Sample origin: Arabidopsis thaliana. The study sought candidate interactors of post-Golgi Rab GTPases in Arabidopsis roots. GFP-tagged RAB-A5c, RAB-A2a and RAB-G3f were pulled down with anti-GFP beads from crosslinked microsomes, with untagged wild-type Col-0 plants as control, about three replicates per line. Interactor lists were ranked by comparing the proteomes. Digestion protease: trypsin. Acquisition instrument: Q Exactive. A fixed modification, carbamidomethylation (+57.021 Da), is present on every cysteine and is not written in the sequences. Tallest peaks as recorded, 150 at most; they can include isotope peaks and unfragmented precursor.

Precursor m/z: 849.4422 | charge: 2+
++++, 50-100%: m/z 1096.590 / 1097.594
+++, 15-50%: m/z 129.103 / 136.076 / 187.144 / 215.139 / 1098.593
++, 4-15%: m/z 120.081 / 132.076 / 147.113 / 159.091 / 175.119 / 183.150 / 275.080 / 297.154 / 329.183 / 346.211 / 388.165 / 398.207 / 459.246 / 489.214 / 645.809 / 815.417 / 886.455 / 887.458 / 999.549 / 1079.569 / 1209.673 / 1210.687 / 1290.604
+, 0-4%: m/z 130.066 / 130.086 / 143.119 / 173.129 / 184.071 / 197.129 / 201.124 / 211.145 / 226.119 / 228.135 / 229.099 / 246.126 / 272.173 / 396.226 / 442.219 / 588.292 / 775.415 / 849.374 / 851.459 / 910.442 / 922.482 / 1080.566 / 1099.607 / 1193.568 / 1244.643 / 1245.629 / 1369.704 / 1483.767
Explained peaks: imm. F at 120.081 | y1 at 175.119 | LP-28 internal at 183.150 | a2 at 187.144 | b2-18 at 197.129 | LP internal at 211.145 | b2 at 215.139 | LN internal at 228.135 | NC internal at 275.080 | b3 at 329.183 | LNC internal at 388.165 | PIAN internal at 396.226 | y3-17 at 442.219 | y3 at 459.246 | b4 at 489.214 | y4 at 588.292 | y6 at 815.417 | y7 at 886.455 | y7 isotope at 887.458 | y8 at 999.549 | y9-17 at 1079.569 | y9-17 isotope at 1080.566 | y9 at 1096.590 | y9 isotope at 1097.594 | y9 2nd isotope at 1098.593 | y10 at 1209.673 | y10 isotope at 1210.687 | y11 at 1369.704 | y12 at 1483.767
Matches:
* TLNCLPIANIEHFR	0.99
Modifications: only the fixed ones
Molecular formula: C75H120N22O21S
Calculated mass: 1696.8719 Da
Explained intensity: 74%
Bonds covered: 10 of 13
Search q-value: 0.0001
Measured neutral mass: 1696.870 Da